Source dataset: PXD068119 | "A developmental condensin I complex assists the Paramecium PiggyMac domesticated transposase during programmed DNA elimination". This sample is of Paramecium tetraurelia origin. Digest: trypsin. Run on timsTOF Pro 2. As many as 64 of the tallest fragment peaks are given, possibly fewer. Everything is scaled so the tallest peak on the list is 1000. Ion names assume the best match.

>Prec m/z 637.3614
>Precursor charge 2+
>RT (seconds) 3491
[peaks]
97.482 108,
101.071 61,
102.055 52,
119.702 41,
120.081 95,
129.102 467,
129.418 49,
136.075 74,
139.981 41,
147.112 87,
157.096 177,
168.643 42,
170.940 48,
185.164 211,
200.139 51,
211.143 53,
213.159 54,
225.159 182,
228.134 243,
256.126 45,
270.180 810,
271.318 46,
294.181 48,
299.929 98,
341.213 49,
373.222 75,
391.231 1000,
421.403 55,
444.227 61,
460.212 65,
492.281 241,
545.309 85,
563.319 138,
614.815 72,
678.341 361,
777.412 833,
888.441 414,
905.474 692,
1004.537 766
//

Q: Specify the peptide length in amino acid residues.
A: Peptide length = 12 residues.

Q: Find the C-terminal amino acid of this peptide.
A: Lysine [K].

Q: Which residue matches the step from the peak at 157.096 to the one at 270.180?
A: The gap amounts to 113.084; the matching residue is leucine or isoleucine (L/I) at residue mass 113.084.

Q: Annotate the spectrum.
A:
  147.11 y1
  294.18 y2
  391.23 y3
  492.28 y4
  563.32 y5
  678.34 y6
  777.41 y7
  905.47 y8
  1004.54 y9
  157.10 b2
  270.18 b3
  373.22 y3-H2O
  545.31 y5-H2O
  888.44 y8-NH3
  444.23 y8-H2O++
  129.10 a2
  185.16 internal-VI-CO
  200.14 internal-VQ-CO
  213.16 internal-VI
  228.13 internal-VQ
  101.07 imm Q
  120.08 imm F

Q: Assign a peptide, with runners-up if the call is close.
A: {"GVIVQVDATPFK": "99%"}